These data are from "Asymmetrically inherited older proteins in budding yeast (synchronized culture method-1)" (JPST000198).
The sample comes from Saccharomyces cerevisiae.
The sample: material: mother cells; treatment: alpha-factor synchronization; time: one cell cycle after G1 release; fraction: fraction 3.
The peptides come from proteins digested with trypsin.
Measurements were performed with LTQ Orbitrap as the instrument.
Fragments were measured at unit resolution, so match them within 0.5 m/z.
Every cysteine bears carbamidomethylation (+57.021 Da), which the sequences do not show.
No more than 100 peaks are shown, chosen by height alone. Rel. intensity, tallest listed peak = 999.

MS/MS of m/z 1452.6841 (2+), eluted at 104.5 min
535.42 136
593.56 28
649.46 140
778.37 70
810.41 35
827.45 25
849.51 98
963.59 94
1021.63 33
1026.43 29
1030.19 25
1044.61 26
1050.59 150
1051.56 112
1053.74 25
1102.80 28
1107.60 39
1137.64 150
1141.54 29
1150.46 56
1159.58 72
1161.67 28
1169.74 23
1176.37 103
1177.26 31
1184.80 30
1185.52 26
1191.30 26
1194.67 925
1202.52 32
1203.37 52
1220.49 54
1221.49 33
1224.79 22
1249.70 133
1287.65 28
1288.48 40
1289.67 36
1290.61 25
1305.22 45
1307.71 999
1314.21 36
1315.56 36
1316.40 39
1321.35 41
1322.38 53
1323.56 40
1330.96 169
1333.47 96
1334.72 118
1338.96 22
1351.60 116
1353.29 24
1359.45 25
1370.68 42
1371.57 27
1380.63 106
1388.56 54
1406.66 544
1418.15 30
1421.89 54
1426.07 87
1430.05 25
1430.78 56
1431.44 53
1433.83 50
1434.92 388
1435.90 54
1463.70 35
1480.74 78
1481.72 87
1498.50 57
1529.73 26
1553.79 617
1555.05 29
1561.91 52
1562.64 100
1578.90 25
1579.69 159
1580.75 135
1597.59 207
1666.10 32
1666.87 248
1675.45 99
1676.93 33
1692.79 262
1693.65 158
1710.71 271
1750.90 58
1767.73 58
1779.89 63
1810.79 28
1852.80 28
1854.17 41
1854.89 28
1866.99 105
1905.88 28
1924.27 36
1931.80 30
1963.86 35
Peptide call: YNEFEGSPNSLLFVLGSSNAENPYQK [0.99]
Error: -2.7 ppm
Explained intensity: 66%
From protein: FACT complex subunit SPT16 (SPT16, P32558)
Residues: 22-47
Species: Saccharomyces cerevisiae
Marked peaks:
y4	535.42
y5	649.46
y6	778.37
b7-NH3	810.41
b7	827.45
y7	849.51
y8	963.59
y9	1050.59
y9 isotope	1051.56
b10-H2O	1107.60
y10	1137.64
y11	1194.67
b11-H2O	1220.49
y23++	1249.70
y12	1307.71
y24++	1314.21
b12-H2O	1333.47
b12-NH3	1334.72
b12	1351.60
y13	1406.66
b13-H2O	1480.74
b13-NH3	1481.72
y14	1553.79
b14-H2O	1579.69
b14	1597.59
y15	1666.87
b15-H2O	1692.79
b15-H2O isotope	1693.65
b15	1710.71
b16-NH3	1750.90
y16	1779.89
b17	1854.89
y17	1866.99